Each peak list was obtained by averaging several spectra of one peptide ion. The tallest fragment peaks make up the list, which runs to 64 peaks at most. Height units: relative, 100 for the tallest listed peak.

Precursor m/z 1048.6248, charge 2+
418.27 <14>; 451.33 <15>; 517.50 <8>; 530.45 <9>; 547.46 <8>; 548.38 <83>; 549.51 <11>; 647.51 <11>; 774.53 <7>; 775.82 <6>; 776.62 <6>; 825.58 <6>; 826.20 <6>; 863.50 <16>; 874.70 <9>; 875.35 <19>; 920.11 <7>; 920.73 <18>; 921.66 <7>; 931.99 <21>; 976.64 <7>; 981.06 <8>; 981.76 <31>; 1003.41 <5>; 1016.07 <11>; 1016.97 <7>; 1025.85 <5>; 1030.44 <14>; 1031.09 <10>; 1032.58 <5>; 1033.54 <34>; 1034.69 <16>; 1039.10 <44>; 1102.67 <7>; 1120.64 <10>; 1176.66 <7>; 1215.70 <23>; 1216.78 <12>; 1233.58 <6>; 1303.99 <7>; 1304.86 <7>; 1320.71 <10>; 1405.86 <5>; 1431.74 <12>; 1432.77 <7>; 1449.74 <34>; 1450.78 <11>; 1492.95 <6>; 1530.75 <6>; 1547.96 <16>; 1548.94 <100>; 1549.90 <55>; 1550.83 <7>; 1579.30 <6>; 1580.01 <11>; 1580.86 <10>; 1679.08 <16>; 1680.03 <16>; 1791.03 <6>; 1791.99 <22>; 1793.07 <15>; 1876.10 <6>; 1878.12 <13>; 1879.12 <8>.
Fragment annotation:
418.27 b1
451.33 y1
517.50 b2
530.45 y2-H2O
548.38 y2
549.51 y2 iso1
647.51 y3
774.53 b5-H2O
863.50 y5
976.64 y6
1033.54 b8
1034.69 b8 iso1
1102.67 b9-H2O
1120.64 b9
1176.66 y8
1215.70 b10-H2O
1216.78 b10-H2O iso1
1320.71 b11
1405.86 y11
1431.74 b12-H2O
1432.77 b12-H2O iso1
1449.74 b12
1450.78 b12 iso1
1492.95 y12
1530.75 b13-H2O
1548.94 b13
1549.90 b13 iso1
1580.01 y13
1580.86 y13 iso1
1679.08 y14
1680.03 y14 iso1
Likeliest peptide: [+304.2054]-IVSSTGALSLSEVPK[+304.2054] (confidence 99%)
PTMs: an iTRAQ 8-plex tag on the N-terminus and an iTRAQ 8-plex tag on K15; Chemical formula: C79[13C]14H162N22[15N]2O29; Theoretical neutral mass: 2095.2350 Da; Backbone bonds with an ion: 12 of 14; Protein match: Dihydrolipoyl dehydrogenase 1, mitochondrial (LPD1, Q9M5K3); Location: 201-215; Order not fixed by the main ion series: T5-A7

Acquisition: The biological source of the sample is Arabidopsis thaliana. Fragmented using CID. Fragment m/z values are accurate only to about 0.5.